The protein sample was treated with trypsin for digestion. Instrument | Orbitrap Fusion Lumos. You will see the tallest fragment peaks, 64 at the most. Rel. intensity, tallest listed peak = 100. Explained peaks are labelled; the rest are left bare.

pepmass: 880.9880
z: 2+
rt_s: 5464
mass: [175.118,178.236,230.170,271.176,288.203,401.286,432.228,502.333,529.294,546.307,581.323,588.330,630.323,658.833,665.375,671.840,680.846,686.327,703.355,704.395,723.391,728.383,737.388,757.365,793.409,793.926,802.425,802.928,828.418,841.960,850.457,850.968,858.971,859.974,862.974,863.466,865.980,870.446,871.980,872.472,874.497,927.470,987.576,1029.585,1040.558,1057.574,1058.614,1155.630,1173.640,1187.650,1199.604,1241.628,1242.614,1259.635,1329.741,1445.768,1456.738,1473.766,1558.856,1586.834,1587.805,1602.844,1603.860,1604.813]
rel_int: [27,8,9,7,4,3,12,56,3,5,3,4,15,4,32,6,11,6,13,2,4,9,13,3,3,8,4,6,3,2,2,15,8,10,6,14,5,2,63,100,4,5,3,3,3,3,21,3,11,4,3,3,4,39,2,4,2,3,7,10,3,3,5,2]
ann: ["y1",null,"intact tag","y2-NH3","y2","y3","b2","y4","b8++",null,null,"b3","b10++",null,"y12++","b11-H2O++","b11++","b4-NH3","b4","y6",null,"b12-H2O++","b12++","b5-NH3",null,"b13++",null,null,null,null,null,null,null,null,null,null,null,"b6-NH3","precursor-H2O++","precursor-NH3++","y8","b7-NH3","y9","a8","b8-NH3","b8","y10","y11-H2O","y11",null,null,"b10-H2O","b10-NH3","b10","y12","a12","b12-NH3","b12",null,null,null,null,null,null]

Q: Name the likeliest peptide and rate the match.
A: (tmt)-SDRDALGISDTLIR
Match confidence: 99%

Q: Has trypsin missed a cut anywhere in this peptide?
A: 1, C-terminal to R3.

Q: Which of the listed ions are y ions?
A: y1, y2, y3, y4, y6, y8, y9, y10, y11 and y12.

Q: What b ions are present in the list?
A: b2, b3, b4, b8, b10, b11, b12 and b13.